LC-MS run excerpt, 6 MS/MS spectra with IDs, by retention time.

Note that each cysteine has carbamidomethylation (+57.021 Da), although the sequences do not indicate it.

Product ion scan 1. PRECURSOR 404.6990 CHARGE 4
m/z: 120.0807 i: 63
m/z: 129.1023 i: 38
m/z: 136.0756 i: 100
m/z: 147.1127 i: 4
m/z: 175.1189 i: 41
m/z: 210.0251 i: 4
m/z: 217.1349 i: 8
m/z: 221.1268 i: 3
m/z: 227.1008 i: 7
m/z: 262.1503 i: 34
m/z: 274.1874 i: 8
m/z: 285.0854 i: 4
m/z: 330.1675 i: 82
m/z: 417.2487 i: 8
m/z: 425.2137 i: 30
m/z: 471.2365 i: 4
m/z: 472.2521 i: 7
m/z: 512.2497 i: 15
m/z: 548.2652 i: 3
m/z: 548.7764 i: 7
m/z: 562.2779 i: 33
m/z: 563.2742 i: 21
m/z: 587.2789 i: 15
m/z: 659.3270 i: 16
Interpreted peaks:
y1 175.12
y2 262.15
y3 425.21
y4 512.25
b4 472.25
b5 587.28
b8(2+) 471.24
int PE 227.10
imm(Y) 136.08
Peptide: RSLDDKPEYSYSR, high
Monoisotopic mass: 1614.7638 Da | Protein: Cystathionine gamma-synthase (PP_4594, Q88E72) | Protein's organism: Pseudomonas putida | Measured neutral mass: 1614.767 Da

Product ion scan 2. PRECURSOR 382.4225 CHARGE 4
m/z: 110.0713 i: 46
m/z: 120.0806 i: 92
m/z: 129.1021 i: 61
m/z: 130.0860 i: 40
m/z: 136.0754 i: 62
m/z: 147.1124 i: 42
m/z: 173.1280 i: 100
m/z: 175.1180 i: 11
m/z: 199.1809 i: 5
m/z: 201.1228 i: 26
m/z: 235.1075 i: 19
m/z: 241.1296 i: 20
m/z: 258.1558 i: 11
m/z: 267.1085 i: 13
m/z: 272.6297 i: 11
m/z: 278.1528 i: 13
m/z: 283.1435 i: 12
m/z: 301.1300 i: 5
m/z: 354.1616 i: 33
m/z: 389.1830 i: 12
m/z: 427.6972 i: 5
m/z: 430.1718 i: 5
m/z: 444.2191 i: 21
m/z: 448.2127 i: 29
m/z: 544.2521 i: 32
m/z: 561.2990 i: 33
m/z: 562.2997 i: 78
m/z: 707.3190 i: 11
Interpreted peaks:
y1 147.11
y2 278.15
y4 544.25
y4(2+) 272.63
y5 707.32
y5(2+) 354.16
y6(2+) 427.70
b2 258.16
b4 444.22
y1-H2O 129.10
y1-NH3 130.09
y3-H2O 389.18
b2-NH3 241.13
int HE 267.11
int YH 301.13
int YHE 430.17
imm(H) 110.07
imm(F) 120.08
imm(Y) 136.08
Peptide: TREGNDFYHEMK, high
Monoisotopic mass: 1525.6620 Da | Protein: ATP synthase subunit beta (atpD, Q88BX4) | Protein's organism: Pseudomonas putida | Measured neutral mass: 1525.661 Da

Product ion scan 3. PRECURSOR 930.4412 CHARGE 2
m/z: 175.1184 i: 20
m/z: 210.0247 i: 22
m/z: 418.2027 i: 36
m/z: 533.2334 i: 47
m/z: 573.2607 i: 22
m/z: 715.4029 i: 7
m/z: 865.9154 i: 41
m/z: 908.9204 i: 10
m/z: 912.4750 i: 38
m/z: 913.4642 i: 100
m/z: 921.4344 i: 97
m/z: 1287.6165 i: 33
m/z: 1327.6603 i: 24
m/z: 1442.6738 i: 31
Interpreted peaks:
y1 175.12
y3 418.20
y4 533.23
y12 1287.62
y16(2+) 865.92
b5 573.26
b14 1442.67
prec-H2O(2+) 921.43
Peptide: EGRTEPTTGVALDDNER, fairly high
Monoisotopic mass: 1858.8657 Da | Protein: Helicase HerA central domain-containing protein (PP_4448, Q88EL4) | Protein's organism: Pseudomonas putida | Measured neutral mass: 1858.868 Da

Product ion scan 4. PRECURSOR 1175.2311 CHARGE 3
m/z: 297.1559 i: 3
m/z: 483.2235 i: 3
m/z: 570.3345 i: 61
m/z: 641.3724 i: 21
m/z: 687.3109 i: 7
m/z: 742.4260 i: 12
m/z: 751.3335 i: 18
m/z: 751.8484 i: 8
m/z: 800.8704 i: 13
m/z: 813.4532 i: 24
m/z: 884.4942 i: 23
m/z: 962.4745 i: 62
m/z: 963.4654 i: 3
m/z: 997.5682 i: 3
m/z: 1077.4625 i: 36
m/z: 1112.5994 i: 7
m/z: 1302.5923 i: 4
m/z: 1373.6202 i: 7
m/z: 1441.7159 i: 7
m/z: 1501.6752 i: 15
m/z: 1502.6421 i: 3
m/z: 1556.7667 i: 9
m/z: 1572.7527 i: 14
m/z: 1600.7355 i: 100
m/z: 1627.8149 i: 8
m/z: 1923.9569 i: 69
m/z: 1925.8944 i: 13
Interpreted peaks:
y5 570.33
y6 641.37
y7 742.43
y8 813.45
y9 884.49
y10 997.57
y11 1112.60
y14 1441.72
y15 1556.77
y16 1627.81
y19 1923.96
y19(2+) 962.47
b9 1077.46
b11 1302.59
b12 1373.62
b12(2+) 687.31
b13 1501.68
b13(2+) 751.33
b14 1600.74
b14(2+) 800.87
int PQA 297.16
Peptide: MQTDTTRENPQAQVPQAADSNQDLAATAPGQLR, fairly high
Monoisotopic mass: 3522.6757 Da | Protein: Ribonucleoside-diphosphate reductase (nrdA, Q88NM8) | Protein's organism: Pseudomonas putida | Measured neutral mass: 3522.671 Da

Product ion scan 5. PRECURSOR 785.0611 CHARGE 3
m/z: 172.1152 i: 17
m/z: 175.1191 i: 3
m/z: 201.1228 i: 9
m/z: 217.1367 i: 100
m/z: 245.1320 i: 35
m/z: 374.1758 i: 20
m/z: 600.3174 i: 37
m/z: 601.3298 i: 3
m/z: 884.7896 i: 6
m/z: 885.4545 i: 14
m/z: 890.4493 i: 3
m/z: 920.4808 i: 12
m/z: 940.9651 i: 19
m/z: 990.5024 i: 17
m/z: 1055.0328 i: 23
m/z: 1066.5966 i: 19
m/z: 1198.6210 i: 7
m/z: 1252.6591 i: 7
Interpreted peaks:
y9 1066.60
y10 1252.66
y15(2+) 890.45
y16(2+) 940.97
y17(2+) 990.50
y18(2+) 1055.03
b2 245.13
b3 374.18
y2-NH3 201.12
a2 217.14
Peptide: MLEVTSTAHMWPSKEFFLAK, fairly high
Monoisotopic mass: 2352.1646 Da | Protein: Bifunctional uridylyltransferase/uridylyl-removing enzyme (glnD, Q88MI2) | Protein's organism: Pseudomonas putida | Measured neutral mass: 2352.161 Da

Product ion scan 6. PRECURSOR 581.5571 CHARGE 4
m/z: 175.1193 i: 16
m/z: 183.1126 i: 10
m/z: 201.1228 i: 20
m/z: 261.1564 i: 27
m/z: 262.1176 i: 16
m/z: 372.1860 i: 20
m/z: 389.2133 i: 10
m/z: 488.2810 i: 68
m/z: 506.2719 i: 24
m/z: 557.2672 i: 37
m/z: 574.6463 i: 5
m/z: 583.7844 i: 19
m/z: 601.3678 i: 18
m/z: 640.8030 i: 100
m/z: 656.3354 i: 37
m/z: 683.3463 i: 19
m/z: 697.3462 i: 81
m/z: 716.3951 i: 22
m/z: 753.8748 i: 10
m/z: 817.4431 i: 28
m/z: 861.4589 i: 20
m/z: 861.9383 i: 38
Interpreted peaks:
y2 261.16
y3 389.21
y4 488.28
y5 601.37
y6 716.40
y7 817.44
b5 557.27
b6 656.34
b10(2+) 583.78
b11(2+) 640.80
b12(2+) 697.35
b15(2+) 861.94
y3-NH3 372.19
Peptide: ERGVDVLEMHNLLTDIVQNK, high
Monoisotopic mass: 2322.2002 Da | Protein: Arginine deiminase (arcA, Q88P52) | Protein's organism: Pseudomonas putida | Measured neutral mass: 2322.199 Da

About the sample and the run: The biological source of the sample is Pseudomonas putida KT2440. Recorded for this sample: strain: PaW85 (KT2440 isogenic); material: whole cells; genotype: wild type; medium: M9 glucose + casamino acids; time: mid-log phase. Digestion: trypsin. Tandem mass spectra were obtained on LTQ Orbitrap XL.